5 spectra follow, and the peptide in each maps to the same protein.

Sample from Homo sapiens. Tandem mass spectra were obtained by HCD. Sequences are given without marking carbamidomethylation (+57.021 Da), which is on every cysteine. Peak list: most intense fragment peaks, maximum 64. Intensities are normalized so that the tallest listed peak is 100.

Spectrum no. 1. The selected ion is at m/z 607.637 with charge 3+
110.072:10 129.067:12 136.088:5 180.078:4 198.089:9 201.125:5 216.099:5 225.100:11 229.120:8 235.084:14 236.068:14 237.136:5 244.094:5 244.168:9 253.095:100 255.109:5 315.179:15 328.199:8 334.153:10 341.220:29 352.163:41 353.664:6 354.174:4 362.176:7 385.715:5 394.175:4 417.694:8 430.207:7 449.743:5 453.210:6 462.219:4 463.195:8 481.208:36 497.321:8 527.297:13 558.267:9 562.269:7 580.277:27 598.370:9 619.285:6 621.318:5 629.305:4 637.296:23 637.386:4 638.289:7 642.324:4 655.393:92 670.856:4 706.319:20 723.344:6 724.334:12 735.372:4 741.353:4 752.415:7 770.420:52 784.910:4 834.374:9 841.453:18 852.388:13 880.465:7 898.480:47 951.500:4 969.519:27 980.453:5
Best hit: DHVEVGSQAGADGTRPPK, confident
Interpreted peaks: 244.168 y(2), 341.220 y(3), 497.321 y(4), 598.370 y(5), 655.393 y(6), 328.199 y(6)^2, 770.420 y(7), 385.715 y(7)^2, 841.453 y(8), 898.480 y(9), 449.743 y(9)^2, 969.519 y(10), 621.318 y(13)^2, 670.856 y(14)^2, 735.372 y(15)^2, 784.910 y(16)^2, 253.095 b(2), 352.163 b(3), 481.208 b(4), 580.277 b(5), 637.296 b(6), 724.334 b(7), 852.388 b(8), 462.219 b(9)^2, 980.453 b(10), 637.386 y(6)-H2O, 752.415 y(7)-H2O, 880.465 y(9)-H2O, 951.500 y(10)-H2O, 235.084 b(2)-H2O, 334.153 b(3)-H2O, 463.195 b(4)-H2O, 562.269 b(5)-H2O, 619.285 b(6)-H2O, 706.319 b(7)-H2O, 353.664 b(7)-H2O^2, 834.374 b(8)-H2O, 417.694 b(8)-H2O^2, 453.210 b(9)-H2O^2, 225.100 a(2), 129.067 internal AG, 198.089 internal SQ-H2O, 201.125 internal VE-CO, 216.099 internal SQ, 229.120 internal VE, 237.136 internal HV, 244.094 internal GAD, 315.179 internal GTR, 430.207 internal DGTR, 110.072 immonium H

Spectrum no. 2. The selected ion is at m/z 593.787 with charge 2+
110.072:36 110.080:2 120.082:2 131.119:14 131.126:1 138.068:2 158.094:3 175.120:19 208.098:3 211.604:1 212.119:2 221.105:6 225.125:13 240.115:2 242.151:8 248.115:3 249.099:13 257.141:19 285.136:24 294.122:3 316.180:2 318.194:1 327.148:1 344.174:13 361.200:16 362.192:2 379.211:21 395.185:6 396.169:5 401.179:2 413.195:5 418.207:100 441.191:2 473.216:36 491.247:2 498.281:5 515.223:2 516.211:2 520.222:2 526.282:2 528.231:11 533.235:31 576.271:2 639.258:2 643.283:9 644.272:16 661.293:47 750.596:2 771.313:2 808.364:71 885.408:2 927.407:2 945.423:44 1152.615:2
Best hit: LQHFQDGGER, confident
Interpreted peaks: 175.120 y(1), 418.207 y(4), 533.235 y(5), 661.293 y(6), 808.364 y(7), 945.423 y(8), 473.216 y(8)^2, 242.151 b(2), 379.211 b(3), 526.282 b(4), 158.094 y(1)-NH3, 401.179 y(4)-NH3, 515.223 y(5)-H2O, 516.211 y(5)-NH3, 643.283 y(6)-H2O, 644.272 y(6)-NH3, 396.169 y(7)-NH3^2, 927.407 y(8)-H2O, 225.125 b(2)-NH3, 361.200 b(3)-H2O, 257.141 internal HF-CO, 285.136 internal HF, 413.195 internal QHF, 110.072 immonium H, 120.082 immonium F

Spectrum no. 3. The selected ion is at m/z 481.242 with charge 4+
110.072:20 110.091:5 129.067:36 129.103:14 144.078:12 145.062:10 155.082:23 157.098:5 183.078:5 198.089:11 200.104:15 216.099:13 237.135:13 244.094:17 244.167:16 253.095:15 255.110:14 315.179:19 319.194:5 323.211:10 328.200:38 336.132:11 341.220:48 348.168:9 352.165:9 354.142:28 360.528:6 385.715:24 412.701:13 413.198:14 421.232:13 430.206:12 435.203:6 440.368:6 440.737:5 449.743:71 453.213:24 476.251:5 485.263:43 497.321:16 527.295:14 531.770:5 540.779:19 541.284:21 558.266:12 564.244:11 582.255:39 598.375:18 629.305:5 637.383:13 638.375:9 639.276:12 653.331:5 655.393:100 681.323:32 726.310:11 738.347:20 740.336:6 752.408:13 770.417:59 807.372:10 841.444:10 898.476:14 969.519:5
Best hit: TDHVEVGSQAGADGTRPPK, confident
Interpreted peaks: 244.167 y(2), 341.220 y(3), 497.321 y(4), 598.375 y(5), 655.393 y(6), 328.200 y(6)^2, 770.417 y(7), 385.715 y(7)^2, 421.232 y(8)^2, 898.476 y(9), 449.743 y(9)^2, 969.519 y(10), 485.263 y(10)^2, 354.142 b(3), 453.213 b(4), 582.255 b(5), 681.323 b(6), 738.347 b(7), 413.198 b(8)^2, 129.103 y(1)-H2O, 323.211 y(3)-H2O, 637.383 y(6)-H2O, 319.194 y(6)-H2O^2, 752.408 y(7)-H2O, 440.737 y(9)-H2O^2, 476.251 y(10)-H2O^2, 540.779 y(11)-NH3^2, 336.132 b(3)-H2O, 435.203 b(4)-H2O, 564.244 b(5)-H2O, 807.372 b(8)-H2O, 653.331 a(6), 129.067 internal AG, 145.062 internal GS, 157.098 internal VG, 198.089 internal SQ-H2O, 200.104 internal QA, 216.099 internal SQ, 237.135 internal HV, 244.094 internal GAD, 253.095 internal DH, 315.179 internal GTR, 352.165 internal DHV, 430.206 internal DGTR, 110.072 immonium H, 541.284 y(11)-NH3^2 isotope

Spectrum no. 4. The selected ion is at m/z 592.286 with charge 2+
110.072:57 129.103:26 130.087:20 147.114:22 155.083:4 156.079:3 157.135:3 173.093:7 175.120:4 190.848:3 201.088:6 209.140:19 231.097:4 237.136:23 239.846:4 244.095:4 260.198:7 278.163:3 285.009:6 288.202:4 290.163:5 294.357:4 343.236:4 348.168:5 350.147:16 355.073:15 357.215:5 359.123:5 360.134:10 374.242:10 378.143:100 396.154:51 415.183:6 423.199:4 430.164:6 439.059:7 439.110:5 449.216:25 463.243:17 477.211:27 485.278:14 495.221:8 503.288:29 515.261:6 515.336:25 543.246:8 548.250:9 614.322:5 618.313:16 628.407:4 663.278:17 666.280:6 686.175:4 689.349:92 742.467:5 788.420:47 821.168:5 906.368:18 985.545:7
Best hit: EEHVADENLK, confident
Interpreted peaks: 147.114 y(1), 260.198 y(2), 374.242 y(3), 503.288 y(4), 618.313 y(5), 689.349 y(6), 788.420 y(7), 463.243 y(8)^2, 396.154 b(3), 495.221 b(4), 129.103 y(1)-H2O, 130.087 y(1)-NH3, 357.215 y(3)-NH3, 485.278 y(4)-H2O, 378.143 b(3)-H2O, 477.211 b(4)-H2O, 548.250 b(5)-H2O, 663.278 b(6)-H2O, 906.368 b(8)-H2O, 231.097 a(2), 209.140 internal HV-CO, 237.136 internal HV, 244.095 internal EN, 359.123 internal DEN, 415.183 internal VADE, 423.199 internal HVAD, 110.072 immonium H

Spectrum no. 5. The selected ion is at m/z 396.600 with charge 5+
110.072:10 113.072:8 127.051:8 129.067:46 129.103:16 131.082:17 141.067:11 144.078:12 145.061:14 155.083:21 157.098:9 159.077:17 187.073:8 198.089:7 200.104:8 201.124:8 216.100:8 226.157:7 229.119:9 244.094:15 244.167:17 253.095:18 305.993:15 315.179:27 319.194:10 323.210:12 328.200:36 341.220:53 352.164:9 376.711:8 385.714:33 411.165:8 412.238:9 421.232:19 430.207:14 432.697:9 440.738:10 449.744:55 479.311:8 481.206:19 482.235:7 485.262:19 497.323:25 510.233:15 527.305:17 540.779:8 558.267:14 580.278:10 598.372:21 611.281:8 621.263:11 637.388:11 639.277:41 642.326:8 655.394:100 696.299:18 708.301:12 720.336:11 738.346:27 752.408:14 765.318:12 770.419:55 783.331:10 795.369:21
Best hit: GTDHVEVGSQAGADGTRPPK, confident
Interpreted peaks: 244.167 y(2), 341.220 y(3), 497.323 y(4), 598.372 y(5), 655.394 y(6), 328.200 y(6)^2, 770.419 y(7), 385.714 y(7)^2, 421.232 y(8)^2, 449.744 y(9)^2, 485.262 y(10)^2, 159.077 b(2), 411.165 b(4), 510.233 b(5), 639.277 b(6), 738.346 b(7), 795.369 b(8), 129.103 y(1)-H2O, 226.157 y(2)-H2O, 323.210 y(3)-H2O, 479.311 y(4)-H2O, 637.388 y(6)-H2O, 319.194 y(6)-H2O^2, 752.408 y(7)-H2O, 376.711 y(7)-H2O^2, 440.738 y(9)-H2O^2, 540.779 y(11)-NH3^2, 141.067 b(2)-H2O, 621.263 b(6)-H2O, 720.336 b(7)-H2O, 432.697 b(9)-H2O^2, 131.082 a(2), 611.281 a(6), 127.051 internal GS-H2O, 129.067 internal AG, 145.061 internal GS, 157.098 internal VG, 187.073 internal AD, 198.089 internal SQ-H2O, 200.104 internal QA, 201.124 internal VE-CO, 216.100 internal SQ, 229.119 internal VE, 244.094 internal GAD, 253.095 internal DH, 315.179 internal GTR, 352.164 internal DHV, 430.207 internal DGTR, 481.206 internal DHVE, 110.072 immonium H

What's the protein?
Oxidoreductase-like domain-containing protein 1 (OXLD1, Q5BKU9).

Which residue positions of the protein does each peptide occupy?
GTDHVEVGSQAGADGTRPPK (58-77), TDHVEVGSQAGADGTRPPK (59-77), DHVEVGSQAGADGTRPPK (60-77), LQHFQDGGER (108-117), EEHVADENLK (123-132).

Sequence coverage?
27%, that is 40 of 147 residues.